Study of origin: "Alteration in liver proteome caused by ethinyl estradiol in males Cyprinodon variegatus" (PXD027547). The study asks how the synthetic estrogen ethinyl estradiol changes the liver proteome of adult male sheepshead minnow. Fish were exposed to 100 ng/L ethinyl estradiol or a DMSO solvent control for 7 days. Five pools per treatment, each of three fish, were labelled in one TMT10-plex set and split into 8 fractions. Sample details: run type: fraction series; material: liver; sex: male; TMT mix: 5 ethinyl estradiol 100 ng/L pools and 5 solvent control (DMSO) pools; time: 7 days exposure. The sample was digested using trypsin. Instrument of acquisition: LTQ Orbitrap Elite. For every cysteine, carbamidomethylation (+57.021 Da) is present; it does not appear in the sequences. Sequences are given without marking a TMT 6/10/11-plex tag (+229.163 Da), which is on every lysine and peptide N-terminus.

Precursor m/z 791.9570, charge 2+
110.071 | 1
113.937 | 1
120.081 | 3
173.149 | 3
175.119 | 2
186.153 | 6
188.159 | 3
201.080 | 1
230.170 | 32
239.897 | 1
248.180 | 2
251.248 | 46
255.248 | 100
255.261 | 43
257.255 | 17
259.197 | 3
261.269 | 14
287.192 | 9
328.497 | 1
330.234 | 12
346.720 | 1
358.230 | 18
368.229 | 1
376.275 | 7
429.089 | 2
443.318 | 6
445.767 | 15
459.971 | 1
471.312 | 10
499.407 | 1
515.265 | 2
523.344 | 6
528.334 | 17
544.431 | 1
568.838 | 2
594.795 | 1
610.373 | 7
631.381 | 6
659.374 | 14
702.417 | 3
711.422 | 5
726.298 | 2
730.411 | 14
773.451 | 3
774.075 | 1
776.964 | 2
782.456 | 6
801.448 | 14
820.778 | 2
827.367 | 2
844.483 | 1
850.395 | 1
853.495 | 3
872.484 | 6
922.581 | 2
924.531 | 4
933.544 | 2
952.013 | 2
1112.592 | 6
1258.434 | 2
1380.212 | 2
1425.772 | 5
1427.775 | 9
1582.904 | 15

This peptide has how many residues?
A total of 12 residues.

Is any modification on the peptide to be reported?
Modifications to report: none.

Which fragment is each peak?
120.081 immonium F
230.170 whole tag
259.197 a1
287.192 b1
330.234 a2
358.230 b2
376.275 y1
443.318 a3
471.312 b3
523.344 y2
528.334 b4
610.373 y3
631.381 a5
659.374 b5
702.417 a6
711.422 y4
730.411 b6
773.451 a7
782.456 y5
801.448 b7
853.495 y6
872.484 b8
924.531 y7
1112.592 y9
1582.904 prec

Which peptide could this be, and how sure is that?
GALGMAAATSFK (confidence 99%)

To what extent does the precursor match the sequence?
The expected m/z is 791.9550, making the error +2.5 ppm.

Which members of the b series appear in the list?
b1, b2, b3, b4, b5, b6, b7 and b8.